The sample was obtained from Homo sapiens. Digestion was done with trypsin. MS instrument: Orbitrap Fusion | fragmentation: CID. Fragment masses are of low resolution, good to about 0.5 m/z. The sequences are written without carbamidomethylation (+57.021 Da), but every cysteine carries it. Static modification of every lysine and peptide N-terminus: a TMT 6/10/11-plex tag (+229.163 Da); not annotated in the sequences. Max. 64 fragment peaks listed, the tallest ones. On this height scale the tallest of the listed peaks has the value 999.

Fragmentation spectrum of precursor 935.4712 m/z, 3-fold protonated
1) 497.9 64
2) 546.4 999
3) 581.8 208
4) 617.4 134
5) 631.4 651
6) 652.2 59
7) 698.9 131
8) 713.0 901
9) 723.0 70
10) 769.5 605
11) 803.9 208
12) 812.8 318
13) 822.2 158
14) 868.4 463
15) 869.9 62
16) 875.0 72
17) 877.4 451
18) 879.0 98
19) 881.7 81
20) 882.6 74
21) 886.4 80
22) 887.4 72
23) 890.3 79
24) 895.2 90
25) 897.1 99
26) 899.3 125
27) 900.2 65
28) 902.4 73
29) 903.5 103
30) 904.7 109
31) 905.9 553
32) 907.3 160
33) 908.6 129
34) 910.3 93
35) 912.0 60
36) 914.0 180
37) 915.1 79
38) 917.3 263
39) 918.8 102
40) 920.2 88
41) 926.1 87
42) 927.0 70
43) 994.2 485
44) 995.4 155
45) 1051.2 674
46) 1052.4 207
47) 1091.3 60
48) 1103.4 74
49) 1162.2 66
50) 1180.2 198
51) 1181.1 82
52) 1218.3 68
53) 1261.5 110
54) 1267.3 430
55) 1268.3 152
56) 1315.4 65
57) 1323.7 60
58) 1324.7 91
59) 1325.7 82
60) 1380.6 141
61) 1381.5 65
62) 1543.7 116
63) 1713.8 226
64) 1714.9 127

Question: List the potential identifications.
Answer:
#1 EKYPDAVYLSEGPSSCSMGIR (confidence 99%)

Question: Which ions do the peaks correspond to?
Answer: b5 2+ 546.4, b6 2+ or y11-H2O 2+ 581.8, b7 2+ 631.4, b8 2+ 713.0, y6 723.0, b9 2+ 769.5, b10-H2O 2+ 803.9, b10 2+ 812.8, y15 2+ 822.2, b11-H2O 2+ 868.4, b11 2+ 877.4, y8 897.1, b12 2+ 905.9, y9 994.2, y10 1051.2, b5 1091.3, y11 1180.2, y11 iso1 1181.1, b7 1261.5, y12 1267.3, y12 iso1 1268.3, b20 2+ 1315.4, y13 1380.6, y13 iso1 1381.5